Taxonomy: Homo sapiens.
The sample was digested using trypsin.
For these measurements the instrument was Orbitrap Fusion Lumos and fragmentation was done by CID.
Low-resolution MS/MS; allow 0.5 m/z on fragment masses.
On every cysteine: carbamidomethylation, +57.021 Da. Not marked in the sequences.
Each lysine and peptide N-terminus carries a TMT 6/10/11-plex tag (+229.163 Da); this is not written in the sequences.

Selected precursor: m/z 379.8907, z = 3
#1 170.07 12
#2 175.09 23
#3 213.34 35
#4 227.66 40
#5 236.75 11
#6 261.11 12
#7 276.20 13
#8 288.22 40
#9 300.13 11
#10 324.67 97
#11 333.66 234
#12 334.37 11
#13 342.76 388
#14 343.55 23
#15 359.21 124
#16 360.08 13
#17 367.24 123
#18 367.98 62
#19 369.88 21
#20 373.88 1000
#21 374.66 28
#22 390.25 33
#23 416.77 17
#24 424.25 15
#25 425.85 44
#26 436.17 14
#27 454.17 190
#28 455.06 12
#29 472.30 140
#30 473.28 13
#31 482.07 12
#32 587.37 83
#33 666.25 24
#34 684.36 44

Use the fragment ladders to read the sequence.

Taking the precursor at m/z 379.8907 with its charge of 3+, we get a neutral mass of 1136.650 Da.

y series, C-terminal end first, starting from the mass of water plus a proton (19.018):
y1 175.09: +156.07 = R
y2 288.22: +113.13 = L/I
y3 359.21: +70.99 = A
y4 472.30: +113.09 = L/I
y5 587.37: +115.07 = D
y6 684.36: +96.99 = P
Mass difference, last y ion to MH+: 453.30 = possibly H + S, after taking off the terminal +229.16

The b ladder begins at 1.007 (a proton) and is read from the N-terminus:
b1 367.24: +366.23 = H with the terminal +229.16
b2 454.17: +86.93 = S
b4 666.25: +212.08 = possibly D + P, or L/I + V

matched_peptide = HSPDLAIR; calculated_mass = 1136.650 Da. Telling L from I takes more than these masses.

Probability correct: 0.99
What each peak is: {"y1": 175.09, "y2": 288.22, "b4-H2O^2": 324.67, "b4^2 or y6-H2O^2": 333.66, "y6^2": 342.76, "y3": 359.21, "y3 13C": 360.08, "b1": 367.24, "prec-H2O^3": 373.88, "b5^2": 390.25, "b6^2": 425.85, "b2": 454.17, "b2 13C": 455.06, "y4": 472.30, "y4 13C": 473.28, "y5": 587.37, "b4": 666.25, "y6": 684.36}